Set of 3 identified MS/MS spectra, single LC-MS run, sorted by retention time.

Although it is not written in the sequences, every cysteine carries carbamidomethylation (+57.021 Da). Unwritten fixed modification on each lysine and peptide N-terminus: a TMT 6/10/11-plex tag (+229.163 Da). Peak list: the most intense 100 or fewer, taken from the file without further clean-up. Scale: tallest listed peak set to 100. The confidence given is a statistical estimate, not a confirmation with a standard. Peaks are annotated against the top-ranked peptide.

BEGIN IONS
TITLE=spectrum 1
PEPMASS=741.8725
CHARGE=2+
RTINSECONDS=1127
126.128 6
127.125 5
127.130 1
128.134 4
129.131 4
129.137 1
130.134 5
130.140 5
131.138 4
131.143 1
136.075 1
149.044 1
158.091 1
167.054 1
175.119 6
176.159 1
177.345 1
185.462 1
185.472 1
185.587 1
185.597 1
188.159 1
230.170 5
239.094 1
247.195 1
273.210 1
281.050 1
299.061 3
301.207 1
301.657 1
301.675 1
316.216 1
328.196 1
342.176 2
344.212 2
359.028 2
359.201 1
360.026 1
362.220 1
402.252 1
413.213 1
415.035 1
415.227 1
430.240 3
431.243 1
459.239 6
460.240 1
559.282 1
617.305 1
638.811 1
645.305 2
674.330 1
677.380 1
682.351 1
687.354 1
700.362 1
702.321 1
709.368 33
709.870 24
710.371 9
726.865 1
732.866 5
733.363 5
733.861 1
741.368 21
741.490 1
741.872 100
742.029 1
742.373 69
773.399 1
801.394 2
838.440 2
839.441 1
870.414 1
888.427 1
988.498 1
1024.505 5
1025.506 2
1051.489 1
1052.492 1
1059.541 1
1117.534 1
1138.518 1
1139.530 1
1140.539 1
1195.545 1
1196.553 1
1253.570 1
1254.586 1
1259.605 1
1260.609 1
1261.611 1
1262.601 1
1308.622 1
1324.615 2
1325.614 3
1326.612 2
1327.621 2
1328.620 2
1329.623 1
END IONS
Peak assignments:
126.128 reporter ion
127.125 reporter ion
127.130 reporter ion
128.134 reporter ion
129.131 reporter ion
129.137 reporter ion
130.134 reporter ion
130.140 reporter ion
131.138 reporter ion
131.143 reporter ion
136.075 imm. Y
158.091 y1-NH3
175.119 y1
230.170 cleaved tag
316.216 a1
328.196 y3-NH3
344.212 b1
415.227 y4-NH3
459.239 b2
460.240 b2 M+1
617.305 a4
645.305 b4
674.330 a5
682.351 y6
702.321 b5
732.866 precursor-H2O++
733.363 precursor-NH3++
733.861 precursor-NH3++ M+1
741.872 precursor++
742.373 precursor++ M+1
773.399 a6
801.394 b6
838.440 y8
839.441 y8 M+1
870.414 b7-H2O
888.427 b7
1024.505 y10
1025.506 y10 M+1
1051.489 b8
1138.518 b9
1139.530 y11
1140.539 y11 M+1
1195.545 b10
1196.553 b10 M+1
1308.622 b11
Best candidate: NDGEGVSYSGIR
How sure: very strong, 99%
Further peaks fit a co-eluting peptide: ATCLM(ox)TEAPSR/2 at m/z 741.37, with y3 359.201, b2 402.252, y4 430.240, y5 559.282, b7 1052.492

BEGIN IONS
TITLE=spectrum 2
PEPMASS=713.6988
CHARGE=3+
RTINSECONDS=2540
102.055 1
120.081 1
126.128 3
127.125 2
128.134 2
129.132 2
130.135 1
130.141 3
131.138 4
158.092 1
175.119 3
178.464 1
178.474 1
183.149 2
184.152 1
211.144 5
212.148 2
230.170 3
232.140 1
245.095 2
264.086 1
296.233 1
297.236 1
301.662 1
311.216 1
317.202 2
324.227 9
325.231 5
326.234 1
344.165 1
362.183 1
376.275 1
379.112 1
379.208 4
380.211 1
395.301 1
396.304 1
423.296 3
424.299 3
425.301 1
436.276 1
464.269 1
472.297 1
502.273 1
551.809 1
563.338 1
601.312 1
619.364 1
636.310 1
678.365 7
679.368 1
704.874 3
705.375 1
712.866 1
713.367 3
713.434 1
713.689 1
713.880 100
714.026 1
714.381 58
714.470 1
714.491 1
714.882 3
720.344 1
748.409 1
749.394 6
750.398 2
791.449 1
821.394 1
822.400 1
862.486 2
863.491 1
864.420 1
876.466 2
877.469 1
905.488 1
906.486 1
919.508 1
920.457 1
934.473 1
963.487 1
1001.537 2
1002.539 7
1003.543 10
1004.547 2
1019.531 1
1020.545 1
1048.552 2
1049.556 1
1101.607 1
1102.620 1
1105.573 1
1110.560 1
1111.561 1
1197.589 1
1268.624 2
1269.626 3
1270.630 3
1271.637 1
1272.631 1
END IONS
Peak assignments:
102.055 imm. E
120.081 imm. F
126.128 reporter ion
127.125 reporter ion
128.134 reporter ion
129.132 reporter ion
130.135 reporter ion
130.141 reporter ion
131.138 reporter ion
158.092 y1-NH3
175.119 y1
230.170 cleaved tag
232.140 y2
472.297 b2
619.364 b3
720.344 y6
748.409 b4
821.394 y7
822.400 y7 M+1
876.466 b5
877.469 b5 M+1
920.457 y8
1019.531 y9
Best candidate: EIFEQPM(ox)VVTNCLTGR
How sure: strong, 90%
Further peaks fit a co-eluting peptide: SFVDIAGEGFR/2 at m/z 713.88, with y3 379.208, b2 464.269, b3 563.338, y6 636.310, b4 678.365, y7 749.394, b5 791.449, b6 862.486, y8 864.420, b7 919.508, y9 963.487, b8 1048.552, b9 1105.573, y10 1110.560

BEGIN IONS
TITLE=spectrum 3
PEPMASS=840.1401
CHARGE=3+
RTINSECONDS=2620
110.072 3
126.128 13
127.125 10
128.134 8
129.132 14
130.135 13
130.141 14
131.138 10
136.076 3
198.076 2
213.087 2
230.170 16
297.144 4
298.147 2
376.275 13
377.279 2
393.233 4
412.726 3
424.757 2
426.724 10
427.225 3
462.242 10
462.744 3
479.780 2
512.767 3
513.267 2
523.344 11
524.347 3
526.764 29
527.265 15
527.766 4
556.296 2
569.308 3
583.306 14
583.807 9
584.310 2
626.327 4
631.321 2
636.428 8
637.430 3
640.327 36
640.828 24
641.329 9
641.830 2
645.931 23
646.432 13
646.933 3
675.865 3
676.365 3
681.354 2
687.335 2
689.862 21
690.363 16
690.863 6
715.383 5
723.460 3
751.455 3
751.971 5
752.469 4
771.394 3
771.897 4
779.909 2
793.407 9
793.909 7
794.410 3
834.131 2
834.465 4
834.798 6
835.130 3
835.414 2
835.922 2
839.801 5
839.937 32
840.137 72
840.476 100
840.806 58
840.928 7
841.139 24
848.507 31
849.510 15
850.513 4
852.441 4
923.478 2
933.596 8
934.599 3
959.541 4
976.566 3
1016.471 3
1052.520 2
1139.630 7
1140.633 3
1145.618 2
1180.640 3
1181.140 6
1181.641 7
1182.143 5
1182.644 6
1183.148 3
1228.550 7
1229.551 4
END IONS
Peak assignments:
126.128 reporter ion
127.125 reporter ion
128.134 reporter ion
129.132 reporter ion
130.135 reporter ion
130.141 reporter ion
131.138 reporter ion
136.076 imm. Y
230.170 cleaved tag
376.275 y1
377.279 y1 M+1
393.233 b1
523.344 y2
524.347 y2 M+1
556.296 b2
645.931 y7++
646.432 y7++ M+1
646.933 y7++ M+2
687.335 b3
723.460 y4
751.971 y9++
752.469 y9++ M+1
793.407 b9++
793.909 b9++ M+1
794.410 b9++ M+2
834.131 precursor-H2O+++
834.465 precursor-NH3+++
834.798 precursor-NH3+++ M+1
835.130 precursor-NH3+++ M+2
840.137 precursor+++
840.476 precursor+++ M+1
840.806 precursor+++ M+2
841.139 precursor+++ M+3
933.596 y6
934.599 y6 M+1
1016.471 b6
1228.550 b8
1229.551 b8 M+1
Best candidate: YYMNTNPDKPLTVFK
How sure: very strong, 99%
Further peaks fit a co-eluting peptide: DLQEHAEINVYQPDLFK/3 at m/z 839.79, with y3 636.428, b4 715.383, y4 751.455, y5 848.507, b5 852.441, b6 923.478, y6 976.566, b7 1052.520, y7 1139.630

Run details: The biological source of the sample is Oceanidesulfovibrio marinus. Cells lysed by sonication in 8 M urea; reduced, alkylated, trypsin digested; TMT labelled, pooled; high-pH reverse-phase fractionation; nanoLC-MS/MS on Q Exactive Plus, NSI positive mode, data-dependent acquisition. Conditions of this sample: run type: fraction series; strain: CS1; material: cells. Peptides were produced with trypsin as the protease. Data were collected with HCD fragmentation on Q Exactive Plus.